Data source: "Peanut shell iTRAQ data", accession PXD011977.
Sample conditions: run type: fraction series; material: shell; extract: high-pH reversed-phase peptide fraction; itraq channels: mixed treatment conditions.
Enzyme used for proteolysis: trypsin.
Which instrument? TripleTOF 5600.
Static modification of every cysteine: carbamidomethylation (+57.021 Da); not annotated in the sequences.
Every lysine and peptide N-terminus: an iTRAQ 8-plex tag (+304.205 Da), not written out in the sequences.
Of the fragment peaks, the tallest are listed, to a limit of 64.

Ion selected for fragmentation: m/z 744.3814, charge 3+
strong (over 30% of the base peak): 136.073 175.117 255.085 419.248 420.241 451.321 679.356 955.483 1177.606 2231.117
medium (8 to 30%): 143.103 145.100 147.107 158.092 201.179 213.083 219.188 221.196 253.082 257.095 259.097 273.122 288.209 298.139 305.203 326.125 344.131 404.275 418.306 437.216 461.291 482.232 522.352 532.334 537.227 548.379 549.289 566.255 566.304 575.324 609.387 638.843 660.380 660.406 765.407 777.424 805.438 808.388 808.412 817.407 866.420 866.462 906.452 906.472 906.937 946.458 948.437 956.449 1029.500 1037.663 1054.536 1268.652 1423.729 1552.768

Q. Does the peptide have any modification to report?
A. No.

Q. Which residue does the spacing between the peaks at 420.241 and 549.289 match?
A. They sit 129.048 apart, and that matches glutamate (E) (residue mass 129.043).

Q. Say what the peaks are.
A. parent at 2231.117; y1 at 175.117; b1 at 420.241; b7 at 1177.606; y8 at 1054.536; b8²⁺ at 638.843; b10 at 1552.768; y4 at 566.255; y1-NH3 at 158.092; y2-NH3 at 273.122; y3 at 437.216; b4-NH3 at 817.407; b5²⁺ at 482.232; y10 at 1268.652; b2 at 549.289; y14²⁺ at 906.452; b5-NH3 at 946.458; b9 at 1423.729; y6 at 808.388

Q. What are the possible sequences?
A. DEREETLVFEIEFDR
Assignment confidence: almost certain, 99%